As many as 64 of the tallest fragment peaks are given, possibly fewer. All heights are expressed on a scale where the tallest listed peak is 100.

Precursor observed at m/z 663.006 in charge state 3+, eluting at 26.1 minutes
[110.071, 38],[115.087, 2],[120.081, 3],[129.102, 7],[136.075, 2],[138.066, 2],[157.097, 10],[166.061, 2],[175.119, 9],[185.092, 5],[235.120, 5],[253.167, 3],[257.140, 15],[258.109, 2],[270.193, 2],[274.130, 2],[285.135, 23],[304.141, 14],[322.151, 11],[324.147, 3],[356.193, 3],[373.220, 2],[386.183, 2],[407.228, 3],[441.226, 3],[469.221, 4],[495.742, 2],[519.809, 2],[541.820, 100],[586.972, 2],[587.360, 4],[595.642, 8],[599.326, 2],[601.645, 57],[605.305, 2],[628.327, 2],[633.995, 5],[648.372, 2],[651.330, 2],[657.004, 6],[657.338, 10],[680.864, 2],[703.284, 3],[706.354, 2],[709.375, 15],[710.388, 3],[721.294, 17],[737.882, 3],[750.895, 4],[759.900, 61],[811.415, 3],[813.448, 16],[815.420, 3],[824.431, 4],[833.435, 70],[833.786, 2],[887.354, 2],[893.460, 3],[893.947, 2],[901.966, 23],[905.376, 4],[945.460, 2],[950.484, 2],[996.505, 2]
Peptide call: SPHFTGYDLRPELTPTR
Confidence: 99%
Runners-up: nothing close
Calculated mass: 1985.9959 Da
Organism: Akkermansia muciniphila
Observed mass: 1985.996 Da
Assignments:
| m/z | ion |
|---|---|
| 175.119 | y1 |
| 373.220 | y3 |
| 813.448 | y7 |
| 407.228 | y7++ |
| 541.820 | y9++ |
| 680.864 | y11++ |
| 709.375 | y12++ |
| 759.900 | y13++ |
| 833.435 | y14++ |
| 901.966 | y15++ |
| 601.645 | y15+++ |
| 950.484 | y16++ |
| 633.995 | y16+++ |
| 185.092 | b2 |
| 322.151 | b3 |
| 469.221 | b4 |
| 905.376 | b8 |
| 356.193 | y3-NH3 |
| 750.895 | y13-H2O++ |
| 824.431 | y14-H2O++ |
| 304.141 | b3-H2O |
| 157.097 | a2 |
| 441.226 | a4 |
| 657.004 | precursor-H2O+++ |
| 657.338 | precursor-NH3+++ |
| 235.120 | PH internal |
| 257.140 | HF-CO internal |
| 270.193 | LR internal |
| 285.135 | HF internal |
| 386.183 | HFT internal |
| 110.071 | imm. H |
| 120.081 | imm. F |
| 136.075 | imm. Y |

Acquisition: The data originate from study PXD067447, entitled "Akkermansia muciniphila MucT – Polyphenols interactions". organism=Akkermansia muciniphila ATCC BAA-835. The sample: strain: MucT (ATCC BAA-835); material: cells; medium: basal medium; treatment: vehicle control; time: 21 h. The enzyme used for digestion was trypsin. The fragmentation method was HCD, and the measurements were made on Orbitrap Exploris 480.